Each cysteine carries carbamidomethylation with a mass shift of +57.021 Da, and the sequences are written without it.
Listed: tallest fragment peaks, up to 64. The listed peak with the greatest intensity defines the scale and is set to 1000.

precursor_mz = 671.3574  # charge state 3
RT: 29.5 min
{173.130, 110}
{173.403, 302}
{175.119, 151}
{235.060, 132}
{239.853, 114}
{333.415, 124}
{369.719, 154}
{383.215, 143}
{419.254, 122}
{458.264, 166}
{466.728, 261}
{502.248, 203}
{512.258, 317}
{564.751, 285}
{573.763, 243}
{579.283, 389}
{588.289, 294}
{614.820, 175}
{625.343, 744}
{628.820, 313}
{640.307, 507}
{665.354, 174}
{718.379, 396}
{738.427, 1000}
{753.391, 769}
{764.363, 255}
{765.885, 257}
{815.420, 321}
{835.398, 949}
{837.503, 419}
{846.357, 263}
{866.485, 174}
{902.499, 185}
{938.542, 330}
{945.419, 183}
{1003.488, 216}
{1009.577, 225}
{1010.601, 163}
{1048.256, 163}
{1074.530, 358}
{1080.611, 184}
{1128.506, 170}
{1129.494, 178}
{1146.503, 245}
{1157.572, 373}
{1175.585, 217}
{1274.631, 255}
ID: SREVYEAPAATVLLEAHR
Est. probability: 0.99
Alternatives: -
Molecular formula: C88H142N26O28; Error: +0.8 ppm; Bonds covered: 11 of 17; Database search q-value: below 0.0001; Organism: Ferrimicrobium acidiphilum; Precursor neutral mass: 2011.050 Da; Order taken from the database: S1-E6, A16-H17
Explained peaks:
m/z 175.119: y1
m/z 383.215: y3
m/z 512.258: y4
m/z 625.343: y5
m/z 738.427: y6
m/z 369.719: y6^2+
m/z 837.503: y7
m/z 419.254: y7^2+
m/z 938.542: y8
m/z 1009.577: y9
m/z 1080.611: y10
m/z 764.363: b6
m/z 835.398: b7
m/z 466.728: b8^2+
m/z 1003.488: b9
m/z 502.248: b9^2+
m/z 1074.530: b10
m/z 1175.585: b11
m/z 588.289: b11^2+
m/z 1274.631: b12
m/z 815.420: b15^2+
m/z 1157.572: b11-H2O
m/z 579.283: b11-H2O^2+
m/z 628.820: b12-H2O^2+
m/z 665.354: precursor-H2O^3+

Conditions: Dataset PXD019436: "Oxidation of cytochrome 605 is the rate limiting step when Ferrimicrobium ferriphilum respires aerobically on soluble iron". Origin (species): Ferrimicrobium acidiphilum DSM 19497. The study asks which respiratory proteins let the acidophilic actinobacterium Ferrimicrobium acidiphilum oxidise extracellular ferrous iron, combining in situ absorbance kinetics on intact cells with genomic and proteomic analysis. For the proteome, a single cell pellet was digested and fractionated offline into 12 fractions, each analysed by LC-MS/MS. Cells lysed in 1% SDS with sonication, reduced with TCEP, alkylated with iodoacetamide, chloroform-methanol precipitated, trypsin digested, SepPak cleaned, basic reverse phase fractionated into 12 fractions; nano C18 LC on Orbitrap Fusion, DDA HCD. Recorded for this sample: strain: DSM 19497; material: cells. The digest was prepared with trypsin. Acquisition: HCD on Orbitrap Fusion.